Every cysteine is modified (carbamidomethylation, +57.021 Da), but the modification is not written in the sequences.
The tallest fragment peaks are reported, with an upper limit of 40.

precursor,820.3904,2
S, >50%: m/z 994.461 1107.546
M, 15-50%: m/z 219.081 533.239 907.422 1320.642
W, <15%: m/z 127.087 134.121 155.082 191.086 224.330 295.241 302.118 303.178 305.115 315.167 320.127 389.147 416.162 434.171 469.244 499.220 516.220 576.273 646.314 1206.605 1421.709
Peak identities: 303.178 y2 +QR, 576.273 y5 +SGE, 907.422 y8 +SPF, 994.461 y9 +S, 1107.546 y10 +L, 1206.605 y11 +V, 1320.642 y12 +N, 1421.709 y13 +T, 219.081 b2 +M[+15.9949]A, 320.127 b3 +T, 434.171 b4 +N, 533.239 b5 +V, 646.314 b6 +L, 155.082 b2-CH4SO, 302.118 b3-H2O, 416.162 b4-H2O, 469.244 b5-CH4SO, 516.220 b5-NH3, 191.086 a2, 315.167 internal TNV
Rank 1: M[+15.9949]ATNVLSSPFSGEQR
Confidence in the match: confident, 99%
Runners-up: none close
Elemental formula: C68H110N20O25S | Monoisotopic mass: 1638.7672 Da | Precursor error: -0.6 ppm | Observed mass: 1638.766 Da

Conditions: The sample derives from Verticillium dahliae JR2. Conditions of this sample: strain: JR2; material: mycelium; medium: potato dextrose medium; time: 72 h growth; extract: GFP-Trap affinity pull-down. Digestion was done with trypsin. Data were collected on Q Exactive HF. The software merged each recognised isotope cluster into one peak at charge 1.